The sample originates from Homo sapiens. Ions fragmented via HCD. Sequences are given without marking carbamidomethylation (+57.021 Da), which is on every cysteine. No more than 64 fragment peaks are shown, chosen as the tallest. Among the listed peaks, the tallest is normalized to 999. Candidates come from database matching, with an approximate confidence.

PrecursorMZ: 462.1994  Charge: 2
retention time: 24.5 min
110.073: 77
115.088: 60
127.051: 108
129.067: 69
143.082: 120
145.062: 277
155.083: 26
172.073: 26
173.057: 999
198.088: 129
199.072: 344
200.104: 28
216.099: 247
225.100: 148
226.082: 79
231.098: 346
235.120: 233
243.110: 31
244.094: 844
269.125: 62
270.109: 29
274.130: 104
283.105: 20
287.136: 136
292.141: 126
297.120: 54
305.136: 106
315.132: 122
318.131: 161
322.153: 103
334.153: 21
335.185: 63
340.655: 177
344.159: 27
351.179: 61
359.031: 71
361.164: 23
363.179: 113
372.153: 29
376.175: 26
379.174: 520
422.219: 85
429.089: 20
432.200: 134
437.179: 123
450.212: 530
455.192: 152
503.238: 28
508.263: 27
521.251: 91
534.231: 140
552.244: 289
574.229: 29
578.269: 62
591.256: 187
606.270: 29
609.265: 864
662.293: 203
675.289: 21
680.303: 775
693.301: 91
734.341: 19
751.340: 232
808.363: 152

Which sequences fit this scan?
N(deam)GAAGPHSPD, probability 99%

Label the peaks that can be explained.
231.098 y2 | 318.131 y3 | 455.192 y4 | 552.244 y5 | 609.265 y6 | 305.136 y6^2 | 680.303 y7 | 340.655 y7^2 | 751.340 y8 | 376.175 y8^2 | 808.363 y9 | 173.057 b2 | 244.094 b3 | 315.132 b4 | 372.153 b5 | 606.270 b7 | 693.301 b8 | 437.179 y4-H2O | 534.231 y5-H2O | 591.256 y6-H2O | 662.293 y7-H2O | 226.082 b3-H2O | 297.120 b4-H2O | 675.289 b8-H2O | 145.062 a2 | 216.099 a3 | 287.136 a4 | 344.159 a5 | 578.269 a7 | 115.088 internal AA-CO | 129.067 internal GA | 143.082 internal AA | 155.083 internal GP | 200.104 internal GAA | 225.100 internal HS | 235.120 internal PH | 292.141 internal GPH | 322.153 internal PHS | 363.179 internal AGPH | 379.174 internal GPHS | 110.073 immonium H

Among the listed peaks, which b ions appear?
b2, b3, b4, b5, b7 and b8.

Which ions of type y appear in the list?
y2, y3, y4, y5, y6, y7, y8 and y9.

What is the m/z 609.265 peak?
That peak, m/z 609.265, is y6: the last 6 residues (GPHSPD), charge 1+.